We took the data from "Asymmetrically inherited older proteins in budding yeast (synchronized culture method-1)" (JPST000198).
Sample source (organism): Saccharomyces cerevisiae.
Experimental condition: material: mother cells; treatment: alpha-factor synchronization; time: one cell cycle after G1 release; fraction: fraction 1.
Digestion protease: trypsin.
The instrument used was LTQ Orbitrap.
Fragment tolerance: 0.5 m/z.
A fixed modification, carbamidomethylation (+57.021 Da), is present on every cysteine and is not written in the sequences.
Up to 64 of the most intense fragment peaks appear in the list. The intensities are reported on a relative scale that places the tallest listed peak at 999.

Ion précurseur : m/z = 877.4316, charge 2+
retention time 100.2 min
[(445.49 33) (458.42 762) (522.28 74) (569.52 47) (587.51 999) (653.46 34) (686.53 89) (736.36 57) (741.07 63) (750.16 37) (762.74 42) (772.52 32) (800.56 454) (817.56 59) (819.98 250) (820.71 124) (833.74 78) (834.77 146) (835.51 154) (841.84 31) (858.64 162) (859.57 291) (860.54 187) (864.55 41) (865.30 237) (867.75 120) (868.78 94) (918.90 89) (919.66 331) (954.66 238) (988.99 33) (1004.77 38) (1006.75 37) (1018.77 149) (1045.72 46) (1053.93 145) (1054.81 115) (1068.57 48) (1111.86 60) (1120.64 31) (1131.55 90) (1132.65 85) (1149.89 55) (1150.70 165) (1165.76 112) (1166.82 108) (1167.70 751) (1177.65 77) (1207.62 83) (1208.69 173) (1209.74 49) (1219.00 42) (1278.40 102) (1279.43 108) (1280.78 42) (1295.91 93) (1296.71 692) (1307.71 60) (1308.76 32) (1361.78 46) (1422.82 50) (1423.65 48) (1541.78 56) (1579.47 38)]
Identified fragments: nothing assigned
First choice: unassigned